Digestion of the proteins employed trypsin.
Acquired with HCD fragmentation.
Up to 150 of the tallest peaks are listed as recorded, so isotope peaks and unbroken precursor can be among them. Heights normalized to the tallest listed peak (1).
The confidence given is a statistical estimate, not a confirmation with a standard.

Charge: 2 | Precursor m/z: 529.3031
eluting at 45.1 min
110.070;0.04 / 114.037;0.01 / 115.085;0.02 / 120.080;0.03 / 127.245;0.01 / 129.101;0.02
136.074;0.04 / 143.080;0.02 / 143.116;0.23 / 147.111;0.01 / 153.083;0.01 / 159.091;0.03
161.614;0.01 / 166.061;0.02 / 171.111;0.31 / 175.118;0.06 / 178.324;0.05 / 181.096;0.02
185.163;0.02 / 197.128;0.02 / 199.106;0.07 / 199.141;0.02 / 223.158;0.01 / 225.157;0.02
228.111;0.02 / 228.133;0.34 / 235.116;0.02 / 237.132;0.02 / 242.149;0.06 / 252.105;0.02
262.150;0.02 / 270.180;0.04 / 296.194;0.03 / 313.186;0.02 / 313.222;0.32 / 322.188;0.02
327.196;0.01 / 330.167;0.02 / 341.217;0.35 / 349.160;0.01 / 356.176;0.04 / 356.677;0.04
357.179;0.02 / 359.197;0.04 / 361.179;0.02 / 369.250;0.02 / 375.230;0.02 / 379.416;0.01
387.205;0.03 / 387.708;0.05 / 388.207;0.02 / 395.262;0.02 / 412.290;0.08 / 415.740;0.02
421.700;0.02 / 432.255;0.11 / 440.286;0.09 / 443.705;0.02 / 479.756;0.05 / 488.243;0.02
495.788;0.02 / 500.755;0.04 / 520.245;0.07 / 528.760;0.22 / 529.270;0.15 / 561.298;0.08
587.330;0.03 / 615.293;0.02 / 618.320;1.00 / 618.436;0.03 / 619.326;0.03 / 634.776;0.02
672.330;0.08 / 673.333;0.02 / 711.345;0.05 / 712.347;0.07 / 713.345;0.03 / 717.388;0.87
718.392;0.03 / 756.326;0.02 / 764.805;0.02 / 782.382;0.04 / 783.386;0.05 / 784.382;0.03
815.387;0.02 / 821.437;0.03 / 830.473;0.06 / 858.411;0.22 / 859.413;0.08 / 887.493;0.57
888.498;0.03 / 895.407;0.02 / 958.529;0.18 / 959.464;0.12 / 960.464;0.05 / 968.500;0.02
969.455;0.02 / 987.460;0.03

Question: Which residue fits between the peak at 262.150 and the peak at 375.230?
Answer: The residue mass of leucine or isoleucine (L/I) is 113.084, which matches the gap of 113.080.

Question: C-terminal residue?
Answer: Arginine [R].

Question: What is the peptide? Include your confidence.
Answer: VAGLVGEGLSR
Posterior probability: 99%

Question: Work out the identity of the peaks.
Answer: 175.118 (y1), 262.150 (y2), 375.230 (y3), 432.255 (y4), 561.298 (y5), 618.320 (y6), 717.388 (y7), 359.197 (y7++), 830.473 (y8), 415.740 (y8++), 887.493 (y9), 958.529 (y10), 171.111 (b2), 228.133 (b3), 341.217 (b4), 440.286 (b5), 143.116 (a2), 313.222 (a4), 412.290 (a5), 242.149 (internal AGL), 270.180 (internal GLV), 619.326 (y6 isotope), 718.392 (y7 isotope), 888.498 (y9 isotope)

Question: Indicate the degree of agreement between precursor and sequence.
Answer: Error in ppm: -1.0 (calculated m/z 529.3037).

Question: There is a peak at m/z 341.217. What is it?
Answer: What appears at m/z 341.217 is b4, namely the first 4 residues (VAGL), charge 1+.